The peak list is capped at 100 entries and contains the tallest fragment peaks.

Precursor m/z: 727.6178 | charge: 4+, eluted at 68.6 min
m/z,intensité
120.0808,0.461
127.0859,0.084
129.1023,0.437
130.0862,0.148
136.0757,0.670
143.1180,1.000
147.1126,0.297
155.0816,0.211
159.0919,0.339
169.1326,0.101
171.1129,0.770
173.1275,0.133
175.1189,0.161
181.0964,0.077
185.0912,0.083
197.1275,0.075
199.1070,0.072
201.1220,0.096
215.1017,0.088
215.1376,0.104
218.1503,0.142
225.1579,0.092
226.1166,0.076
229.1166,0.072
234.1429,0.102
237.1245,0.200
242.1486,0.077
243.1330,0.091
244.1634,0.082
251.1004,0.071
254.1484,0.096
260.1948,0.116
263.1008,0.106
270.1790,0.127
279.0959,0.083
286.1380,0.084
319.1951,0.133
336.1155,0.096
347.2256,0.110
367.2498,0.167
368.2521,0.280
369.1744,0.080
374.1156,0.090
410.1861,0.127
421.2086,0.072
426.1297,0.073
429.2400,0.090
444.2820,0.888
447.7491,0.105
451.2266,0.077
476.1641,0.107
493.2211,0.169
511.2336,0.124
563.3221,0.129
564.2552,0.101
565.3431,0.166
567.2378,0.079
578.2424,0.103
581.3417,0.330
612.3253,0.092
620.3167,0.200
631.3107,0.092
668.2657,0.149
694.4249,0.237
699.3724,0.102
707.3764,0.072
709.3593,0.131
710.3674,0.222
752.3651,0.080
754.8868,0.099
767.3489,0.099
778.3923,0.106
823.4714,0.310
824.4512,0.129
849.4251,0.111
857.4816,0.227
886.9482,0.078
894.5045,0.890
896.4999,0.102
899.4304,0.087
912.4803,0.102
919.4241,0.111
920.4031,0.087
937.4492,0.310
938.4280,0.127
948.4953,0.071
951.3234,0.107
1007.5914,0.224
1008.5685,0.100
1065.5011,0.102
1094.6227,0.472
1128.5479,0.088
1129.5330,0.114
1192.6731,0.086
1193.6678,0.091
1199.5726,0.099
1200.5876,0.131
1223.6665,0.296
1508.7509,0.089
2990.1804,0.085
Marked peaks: y1+ +K at 147.11, y2+ +I at 260.19, y3+ +S at 347.23, y4+ +P at 444.28, y5+ +H at 581.34, y6+ +I at 694.42, y7+ +E at 823.47, y8+ +A at 894.50, y8++ at 447.75, y9+ +I at 1007.59, y10+ +S at 1094.62, y11+ +E at 1223.67, y11++ at 612.33, y14++ +DGL at 754.89, y16++ +TY at 886.95, b2+ +GL at 171.11, b3+ +V at 270.18, b8+ at 937.45, y1-H2O+ at 129.10, y1-NH3+ at 130.09, y5-H2O+ at 563.32, b6-CH4SO+ at 631.31, b8-H2O+ at 919.42, b8-NH3+ at 920.40, a2+ at 143.12, SI-CO internal at 173.13, PT-H2O internal at 181.10, PS internal at 185.09, PT internal at 199.11, SI internal at 201.12, VD internal at 215.10, LE-CO internal at 215.14, LE internal at 243.13, DY-CO internal at 251.10, DY internal at 279.10, DGL internal at 286.14, DYM(ox) internal at 426.13, AEIH internal at 451.23, PTTYD internal at 578.24, immonium Y at 136.08
Putative peptide: GLVDYM(ox)KNPTTYDGLESIAEIHPSIK
Reliability: very strong, 99%
Mods: oxidation on M6 | Chemical formula: C129H203N31O43S | Calculated monoisotopic mass: 2906.4372 Da | Mass error: +1.7 ppm | Cleavages seen: 16 of 25 | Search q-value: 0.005 | Precursor neutral mass: 2906.442 Da | Residues the ladder does not order: G1-L2, D4-N8, P9-T10, T11-Y12, D13-L15

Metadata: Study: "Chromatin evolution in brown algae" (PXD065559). Experimental condition: organism: Undaria pinnatifida; medium: Provasoli enriched seawater; extract: acid-extracted histones, in-gel trypsin digest; method: Orbitrap Astral, data-dependent acquisition. Protease: trypsin. Frag. method: HCD.